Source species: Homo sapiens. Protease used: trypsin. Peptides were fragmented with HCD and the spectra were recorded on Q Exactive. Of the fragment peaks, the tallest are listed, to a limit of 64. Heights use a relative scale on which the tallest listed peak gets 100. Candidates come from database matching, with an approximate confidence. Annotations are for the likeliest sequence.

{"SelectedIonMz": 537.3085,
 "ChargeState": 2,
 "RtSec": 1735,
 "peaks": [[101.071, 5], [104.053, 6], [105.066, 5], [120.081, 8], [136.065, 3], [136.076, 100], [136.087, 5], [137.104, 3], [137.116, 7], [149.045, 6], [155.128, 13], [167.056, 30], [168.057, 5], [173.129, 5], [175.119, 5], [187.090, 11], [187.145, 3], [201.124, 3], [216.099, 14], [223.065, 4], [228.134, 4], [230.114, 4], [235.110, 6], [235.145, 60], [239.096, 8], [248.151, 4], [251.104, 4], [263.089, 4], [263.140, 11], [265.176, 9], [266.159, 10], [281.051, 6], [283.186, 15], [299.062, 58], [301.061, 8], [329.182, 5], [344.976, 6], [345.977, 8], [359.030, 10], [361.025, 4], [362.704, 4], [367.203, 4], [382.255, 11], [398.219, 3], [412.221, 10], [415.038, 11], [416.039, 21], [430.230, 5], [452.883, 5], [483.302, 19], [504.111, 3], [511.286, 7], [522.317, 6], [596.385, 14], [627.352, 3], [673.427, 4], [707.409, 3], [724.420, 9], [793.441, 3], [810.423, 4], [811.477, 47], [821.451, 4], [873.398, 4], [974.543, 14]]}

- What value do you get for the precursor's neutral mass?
  Neutral mass: 1072.602 Da; formula: (m/z − 1.00728) × 2.

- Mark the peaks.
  {"y_1": 155.128, "y_2": 283.186, "y_3": 382.255, "y_4": 483.302, "y_5": 596.385, "y_7": 811.477, "y_8": 974.543, "b_2": 263.140, "y_1-H2O": 137.116, "y_2-H2O": 265.176, "y_2-NH3": 266.159, "a_2": 235.145, "internal TV-CO": 173.129, "internal TV": 201.124, "internal SQ": 216.099, "internal VQ": 228.134, "internal YS": 251.104, "internal SQI": 329.182, "internal SQIT": 430.230, "Q immonium": 101.071, "Y immonium": 136.076}

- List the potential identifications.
  - VYSQITVQK(+8.01), 0.99